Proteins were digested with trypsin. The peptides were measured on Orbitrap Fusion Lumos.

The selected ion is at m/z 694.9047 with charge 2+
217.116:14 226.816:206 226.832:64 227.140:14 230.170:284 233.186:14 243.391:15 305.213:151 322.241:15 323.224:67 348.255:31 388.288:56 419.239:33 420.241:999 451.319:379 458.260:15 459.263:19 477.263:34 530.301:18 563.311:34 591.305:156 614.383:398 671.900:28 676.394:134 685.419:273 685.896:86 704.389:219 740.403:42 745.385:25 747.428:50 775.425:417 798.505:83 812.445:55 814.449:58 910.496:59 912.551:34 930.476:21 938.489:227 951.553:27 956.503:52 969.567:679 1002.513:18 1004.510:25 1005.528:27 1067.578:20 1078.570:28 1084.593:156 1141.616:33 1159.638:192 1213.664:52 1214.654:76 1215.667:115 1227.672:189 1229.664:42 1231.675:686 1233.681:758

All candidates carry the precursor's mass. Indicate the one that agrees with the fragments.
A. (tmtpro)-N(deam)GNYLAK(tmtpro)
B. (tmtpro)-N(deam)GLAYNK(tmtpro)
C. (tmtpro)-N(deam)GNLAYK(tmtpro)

The answer is (tmtpro)-N(deam)GNLAYK(tmtpro), option C.

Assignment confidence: almost certain, 99%
Ion assignments:
451.319: y1+
614.383: y2+
685.419: y3+
798.505: y4+
912.551: y5+
969.567: y6+
420.241: b1+
477.263: b2+
591.305: b3+
704.389: b4+
775.425: b5+
938.489: b6+
563.311: a3+
676.394: a4+
747.428: a5+
910.496: a6+
685.896: prec-H2O++
305.213: whole tag